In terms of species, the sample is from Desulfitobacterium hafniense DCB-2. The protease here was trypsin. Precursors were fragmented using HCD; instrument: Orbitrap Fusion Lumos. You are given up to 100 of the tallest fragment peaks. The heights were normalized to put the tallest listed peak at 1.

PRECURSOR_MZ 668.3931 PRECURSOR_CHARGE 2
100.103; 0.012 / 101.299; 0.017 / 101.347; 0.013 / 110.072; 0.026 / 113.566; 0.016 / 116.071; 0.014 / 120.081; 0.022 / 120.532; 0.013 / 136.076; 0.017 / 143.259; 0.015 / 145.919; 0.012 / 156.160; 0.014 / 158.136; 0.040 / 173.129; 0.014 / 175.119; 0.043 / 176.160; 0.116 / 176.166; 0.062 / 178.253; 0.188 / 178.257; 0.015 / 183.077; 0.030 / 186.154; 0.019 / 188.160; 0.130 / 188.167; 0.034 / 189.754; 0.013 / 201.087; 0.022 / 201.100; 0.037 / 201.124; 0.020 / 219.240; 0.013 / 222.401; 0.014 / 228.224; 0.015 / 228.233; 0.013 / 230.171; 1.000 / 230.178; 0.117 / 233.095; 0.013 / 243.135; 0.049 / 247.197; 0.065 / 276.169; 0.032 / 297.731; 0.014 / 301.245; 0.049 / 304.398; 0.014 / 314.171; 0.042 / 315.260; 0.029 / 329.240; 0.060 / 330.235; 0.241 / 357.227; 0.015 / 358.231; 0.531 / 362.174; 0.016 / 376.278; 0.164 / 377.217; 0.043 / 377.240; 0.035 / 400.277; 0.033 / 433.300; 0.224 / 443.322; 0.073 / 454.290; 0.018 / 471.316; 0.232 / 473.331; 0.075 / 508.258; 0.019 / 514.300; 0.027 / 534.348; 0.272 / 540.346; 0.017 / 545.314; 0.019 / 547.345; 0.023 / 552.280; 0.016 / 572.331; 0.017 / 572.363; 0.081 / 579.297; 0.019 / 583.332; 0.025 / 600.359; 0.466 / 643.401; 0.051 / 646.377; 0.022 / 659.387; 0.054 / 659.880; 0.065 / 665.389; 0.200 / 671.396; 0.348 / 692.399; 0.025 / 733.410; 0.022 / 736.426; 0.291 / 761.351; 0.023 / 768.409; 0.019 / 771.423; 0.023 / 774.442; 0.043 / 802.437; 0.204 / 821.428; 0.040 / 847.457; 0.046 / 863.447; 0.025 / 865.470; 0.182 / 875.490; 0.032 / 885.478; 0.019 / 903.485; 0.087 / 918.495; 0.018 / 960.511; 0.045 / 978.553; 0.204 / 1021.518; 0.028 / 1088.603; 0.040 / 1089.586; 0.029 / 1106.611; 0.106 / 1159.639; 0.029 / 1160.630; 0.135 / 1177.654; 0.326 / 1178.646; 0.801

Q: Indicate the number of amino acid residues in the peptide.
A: 8 residues in total.

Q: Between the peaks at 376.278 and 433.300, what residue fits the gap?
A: The residue mass of glycine (G) is 57.021, which matches the gap of 57.022.

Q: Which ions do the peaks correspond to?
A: 376.278 (y1+) | 433.300 (y2+) | 534.348 (y3+) | 665.389 (y4+) | 736.426 (y5+) | 865.470 (y6+) | 978.553 (y7+) | 358.231 (b1+) | 471.316 (b2+) | 600.359 (b3+) | 671.396 (b4+) | 802.437 (b5+) | 903.485 (b6+) | 960.511 (b7+) | 847.457 (y6-H2O+) | 454.290 (b2-NH3+) | 583.332 (b3-NH3+) | 885.478 (b6-H2O+) | 330.235 (a1+) | 443.322 (a2+) | 572.363 (a3+) | 643.401 (a4+) | 774.442 (a5+) | 875.490 (a6+) | 659.387 (precursor-H2O++) | 659.880 (precursor-NH3++) | 183.077 (int(EA-H2O)) | 201.087 (int(EA)) | 233.095 (int(MT)) | 243.135 (int(LE)) | 314.171 (int(LEA)) | 230.171 (intact tag)

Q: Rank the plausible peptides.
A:
1. [TMT6plex]-QLEAMTGK[TMT6plex]: 0.99

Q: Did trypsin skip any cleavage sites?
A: It has none.